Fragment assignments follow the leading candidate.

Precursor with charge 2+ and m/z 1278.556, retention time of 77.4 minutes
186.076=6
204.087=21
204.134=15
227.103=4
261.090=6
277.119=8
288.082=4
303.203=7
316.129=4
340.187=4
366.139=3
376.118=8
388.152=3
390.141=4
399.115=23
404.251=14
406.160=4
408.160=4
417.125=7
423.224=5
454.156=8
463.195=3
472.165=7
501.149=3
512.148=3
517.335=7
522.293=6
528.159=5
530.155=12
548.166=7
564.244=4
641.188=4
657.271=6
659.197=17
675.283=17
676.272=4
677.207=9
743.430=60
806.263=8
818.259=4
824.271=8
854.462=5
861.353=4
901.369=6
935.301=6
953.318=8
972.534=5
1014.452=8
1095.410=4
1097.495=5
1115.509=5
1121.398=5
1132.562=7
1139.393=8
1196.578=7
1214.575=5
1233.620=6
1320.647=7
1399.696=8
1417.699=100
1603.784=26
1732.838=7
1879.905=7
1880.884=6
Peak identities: 204.134 [y2], 303.203 [y3], 404.251 [y4], 517.335 [y5], 743.430 [y7], 972.534 [y9], 1132.562 [y10], 1233.620 [y11], 1320.647 [y12], 1417.699 [y13], 1603.784 [y14], 1879.905 [y16], 417.125 [b4], 548.166 [b5], 677.207 [b6], 824.271 [b7], 953.318 [b8], 1139.393 [b9], 854.462 [y8-NH3], 1399.696 [y13-H2O], 399.115 [b4-H2O], 530.155 [b5-H2O], 659.197 [b6-H2O], 806.263 [b7-H2O], 935.301 [b8-H2O], 1121.398 [b9-H2O], 227.103 [int. PE], 261.090 [int. ME], 277.119 [int. EF], 288.082 [int. GDD], 316.129 [int. EW], 340.187 [int. PEL], 376.118 [int. DME], 388.152 [int. EFE-H2O], 390.141 [int. C(cam)TQ], 406.160 [int. EFE], 408.160 [int. MEF], 463.195 [int. FEW]
Leading candidate: EGDDMEFEWPSTC(cam)TQPELTVGK - very strong
Elemental formula: C109H162N26O41S2; Matched intensity: 73%; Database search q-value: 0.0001; From protein: Uncharacterized protein (DPMN_128618, A0A9D4H3H2); Location: 3-24; Order taken from the database: E1-D4, T14-Q15, P16-E17, G21-K22

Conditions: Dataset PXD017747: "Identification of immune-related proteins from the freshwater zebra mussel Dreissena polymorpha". The sample was prepared from Dreissena polymorpha. Protein cleavage by trypsin. Mass spectrometer: Q Exactive HF.